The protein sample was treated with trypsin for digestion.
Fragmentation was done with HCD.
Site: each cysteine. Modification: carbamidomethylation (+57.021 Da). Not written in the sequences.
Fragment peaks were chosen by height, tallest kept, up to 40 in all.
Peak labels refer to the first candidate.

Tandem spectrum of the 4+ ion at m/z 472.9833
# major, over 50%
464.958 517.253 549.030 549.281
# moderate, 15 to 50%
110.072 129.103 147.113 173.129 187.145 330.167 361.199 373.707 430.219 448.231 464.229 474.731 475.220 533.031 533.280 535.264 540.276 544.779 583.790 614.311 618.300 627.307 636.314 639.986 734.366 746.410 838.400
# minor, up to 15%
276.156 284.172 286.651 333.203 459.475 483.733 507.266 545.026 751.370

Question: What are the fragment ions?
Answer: {"147.113": "y(1) +K", "284.172": "y(2) +H", "614.311": "y(5) +MQA", "751.370": "y(6) +H", "838.400": "y(7) +S", "483.733": "y(8)^2+ +Q", "540.276": "y(9)^2+ +L", "583.790": "y(10)^2+ +S", "627.307": "y(11)^2+ +S", "361.199": "b(3) +RGF", "448.231": "b(4) +S", "535.264": "b(5) +S", "636.314": "b(6) +T", "129.103": "y(1)-H2O", "474.731": "y(8)-H2O^2+", "475.220": "y(8)-NH3^2+", "430.219": "b(4)-H2O", "517.253": "b(5)-H2O", "618.300": "b(6)-H2O", "333.203": "a(3)", "507.266": "a(5)", "110.072": "immonium H"}

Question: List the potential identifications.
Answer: RGFSSTSSLQSHMQAHK 99%

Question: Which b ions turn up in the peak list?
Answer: b3, b4, b5 and b6.

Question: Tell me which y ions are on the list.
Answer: y1, y2, y5, y6, y7, y8, y9, y10 and y11.